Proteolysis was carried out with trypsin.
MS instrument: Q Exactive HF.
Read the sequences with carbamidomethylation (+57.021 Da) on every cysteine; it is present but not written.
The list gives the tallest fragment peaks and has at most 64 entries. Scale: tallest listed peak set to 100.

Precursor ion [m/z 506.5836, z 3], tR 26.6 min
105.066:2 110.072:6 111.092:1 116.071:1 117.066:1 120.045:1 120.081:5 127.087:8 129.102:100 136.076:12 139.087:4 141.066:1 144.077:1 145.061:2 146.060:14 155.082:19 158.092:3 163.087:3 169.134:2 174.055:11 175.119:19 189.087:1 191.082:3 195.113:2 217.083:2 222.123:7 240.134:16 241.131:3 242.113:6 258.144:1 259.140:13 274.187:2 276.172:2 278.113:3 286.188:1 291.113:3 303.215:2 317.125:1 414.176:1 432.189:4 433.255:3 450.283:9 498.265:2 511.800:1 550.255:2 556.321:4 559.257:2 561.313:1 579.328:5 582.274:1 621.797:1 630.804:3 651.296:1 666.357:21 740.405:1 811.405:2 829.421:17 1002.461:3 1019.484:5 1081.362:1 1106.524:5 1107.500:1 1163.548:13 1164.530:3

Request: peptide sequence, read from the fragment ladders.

Charge 3+ and m/z 506.5836 put the neutral mass of the precursor at 1516.729 Da.

The y series is read from the C-terminus and starts from water plus a proton (19.018):
y1 175.119: +156.101 = R
y2 303.215: +128.096 = K
y3 450.283: +147.068 = F
y4 579.328: +129.045 = E
y5 666.357: +87.029 = S
y6 829.421: +163.064 = Y
y7 1019.484: +190.063 = W(+3.99)
y8 1106.524: +87.040 = S
y9 1163.548: +57.024 = G
Step from the last y ion to MH+: 354.19 = an unresolved gap

Together the steps give [354.19]GSW[Trp->Kynurenin]YSEFKR, with each open stretch written as its mass.

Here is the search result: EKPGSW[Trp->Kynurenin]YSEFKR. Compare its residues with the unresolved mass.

- EKP: calculated 354.190, observed 354.19
Whole peptide: calculated 1516.731 Da, measured 1516.729.

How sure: 0.90
Assignments: 120.081 -> imm. F, 136.076 -> imm. Y, 158.092 -> y1-NH3+, 175.119 -> y1+, 240.134 -> b2-H2O+, 242.113 -> internal-PGS, 258.144 -> b2+, 286.188 -> y2-NH3+, 303.215 -> y2+, 432.189 -> internal-PGSW[Trp->Kynurenin], 433.255 -> y3-NH3+, 450.283 -> y3+, 561.313 -> y4-H2O+, 579.328 -> y4+, 582.274 -> y9++, 621.797 -> y10-H2O++, 630.804 -> y10++, 666.357 -> y5+, 811.405 -> y6-H2O+, 829.421 -> y6+, 1002.461 -> y7-NH3+, 1019.484 -> y7+, 1106.524 -> y8+, 1163.548 -> y9+